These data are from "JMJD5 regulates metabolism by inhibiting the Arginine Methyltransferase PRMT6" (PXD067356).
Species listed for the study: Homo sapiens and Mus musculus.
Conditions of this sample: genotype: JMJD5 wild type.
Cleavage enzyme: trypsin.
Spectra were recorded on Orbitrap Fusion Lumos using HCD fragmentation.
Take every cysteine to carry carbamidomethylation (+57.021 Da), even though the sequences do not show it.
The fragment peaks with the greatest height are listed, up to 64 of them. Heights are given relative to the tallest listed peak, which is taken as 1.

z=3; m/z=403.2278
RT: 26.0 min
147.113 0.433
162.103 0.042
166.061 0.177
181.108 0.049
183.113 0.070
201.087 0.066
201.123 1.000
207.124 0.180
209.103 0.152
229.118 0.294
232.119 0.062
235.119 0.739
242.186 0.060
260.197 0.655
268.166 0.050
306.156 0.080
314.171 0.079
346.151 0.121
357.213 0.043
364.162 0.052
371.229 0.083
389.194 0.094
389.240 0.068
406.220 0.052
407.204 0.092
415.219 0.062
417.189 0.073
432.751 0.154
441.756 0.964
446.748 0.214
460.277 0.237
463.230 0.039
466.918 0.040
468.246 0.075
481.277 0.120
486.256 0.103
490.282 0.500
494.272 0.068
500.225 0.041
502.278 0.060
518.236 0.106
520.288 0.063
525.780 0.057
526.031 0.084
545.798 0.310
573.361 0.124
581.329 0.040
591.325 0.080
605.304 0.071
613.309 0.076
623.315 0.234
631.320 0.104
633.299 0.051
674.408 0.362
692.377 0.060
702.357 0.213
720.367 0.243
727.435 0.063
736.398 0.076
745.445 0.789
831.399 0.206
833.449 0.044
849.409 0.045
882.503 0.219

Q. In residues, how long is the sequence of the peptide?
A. A total of 11 residues.

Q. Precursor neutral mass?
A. By the relation M = (m/z − 1.00728) × 3, M is 1206.662 Da.

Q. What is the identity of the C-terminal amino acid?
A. Lysine, written K.

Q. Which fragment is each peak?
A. 147.11 y1; 260.20 y2; 389.24 y3; 460.28 y4; 573.36 y5; 674.41 y6; 745.45 y7; 882.50 y8; 441.76 y8++; 490.28 y9++; 229.12 b2; 463.23 b4; 232.12 b4++; 242.19 y2-H2O; 371.23 y3-H2O; 727.44 y7-H2O; 432.75 y8-H2O++; 481.28 y9-H2O++; 545.80 y10-H2O++; 201.12 a2; 181.11 int. HA-CO; 201.09 int. AE; 207.12 int. PH-CO; 209.10 int. HA; 235.12 int. PH; 306.16 int. PHA; 314.17 int. IAE; 346.15 int. EPH-H2O; 357.21 int. ATIA; 364.16 int. EPH; 407.20 int. PHAT; 415.22 int. TIAE; 520.29 int. PHATI; 591.33 int. PHATIA

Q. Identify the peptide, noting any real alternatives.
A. VEPHATIAEIK
Chance of being right: 99%
Close rivals: n/a

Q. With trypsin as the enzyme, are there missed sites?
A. There are none.

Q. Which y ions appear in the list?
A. y1, y2, y3, y4, y5, y6, y7, y8 and y9.